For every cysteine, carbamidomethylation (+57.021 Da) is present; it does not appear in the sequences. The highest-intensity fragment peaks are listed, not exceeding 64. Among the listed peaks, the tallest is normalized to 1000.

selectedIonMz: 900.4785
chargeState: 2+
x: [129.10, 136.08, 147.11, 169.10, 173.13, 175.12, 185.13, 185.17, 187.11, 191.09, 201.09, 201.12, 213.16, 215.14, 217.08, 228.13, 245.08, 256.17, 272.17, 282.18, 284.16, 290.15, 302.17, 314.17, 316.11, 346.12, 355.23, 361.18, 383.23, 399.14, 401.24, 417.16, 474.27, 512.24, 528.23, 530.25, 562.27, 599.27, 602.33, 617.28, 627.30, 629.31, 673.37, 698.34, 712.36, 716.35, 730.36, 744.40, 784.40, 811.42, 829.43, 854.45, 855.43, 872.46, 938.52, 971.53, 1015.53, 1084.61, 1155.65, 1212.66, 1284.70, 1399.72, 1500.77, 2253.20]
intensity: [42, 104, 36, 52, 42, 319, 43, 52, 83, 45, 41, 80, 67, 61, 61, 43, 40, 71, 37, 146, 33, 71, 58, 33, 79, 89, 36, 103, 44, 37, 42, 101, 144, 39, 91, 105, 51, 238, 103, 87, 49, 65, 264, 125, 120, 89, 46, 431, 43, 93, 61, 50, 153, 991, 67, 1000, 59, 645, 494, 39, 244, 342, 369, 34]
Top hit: VSITDEALVQAAQLADR
Match confidence: 99%
Modifications: none
Molecular formula: C76H130N22O28
Precursor mass error: -0.0 ppm
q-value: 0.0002
Protein match: ATP-dependent Clp protease ATP-binding subunit ClpC1 (clpC4, A0ABY3Z1N9)
Residues: 368-384
Taxon: Streptomyces rimosus
Fragment ions: 175.12 y1 | 290.15 y2 | 361.18 y3 | 474.27 y4 | 602.33 y5 | 673.37 y6 | 744.40 y7 | 872.46 y8 | 971.53 y9 | 1084.61 y10 | 1155.65 y11 | 1284.70 y12 | 1399.72 y13 | 1500.77 y14 | 187.11 b2 | 401.24 b4 | 716.35 b7 | 829.43 b8 | 854.45 y8-18 | 855.43 y8-17 | 169.10 b2-18 | 282.18 b3-18 | 383.23 b4-18 | 627.30 b6-18 | 698.34 b7-18 | 811.42 b8-18 | 173.13 internal-SI-28 | 185.13 internal-AL | 185.17 internal-LV-28 | 201.09 internal-EA | 201.12 internal-SI | 213.16 internal-LV | 215.14 internal-IT | 217.08 internal-TD | 228.13 internal-VQ | 245.08 internal-DE | 284.16 internal-SIT-18 | 302.17 internal-SIT | 314.17 internal-EAL | 316.11 internal-DEA | 346.12 internal-TDE

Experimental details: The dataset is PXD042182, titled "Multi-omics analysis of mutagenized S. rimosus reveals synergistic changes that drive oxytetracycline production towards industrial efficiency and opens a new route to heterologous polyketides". Sample origin: Streptomyces rimosus subsp. rimosus. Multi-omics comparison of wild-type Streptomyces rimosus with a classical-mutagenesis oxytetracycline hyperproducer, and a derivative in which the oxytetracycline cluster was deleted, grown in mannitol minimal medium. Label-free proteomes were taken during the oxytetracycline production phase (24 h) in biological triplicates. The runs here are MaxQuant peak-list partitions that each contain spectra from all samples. Sample details: material: cells. Protein cleavage by trypsin. For these measurements the instrument was Q Exactive HF. The peak lists were processed by MaxQuant, which moves fragments of known charge to their 1+ m/z.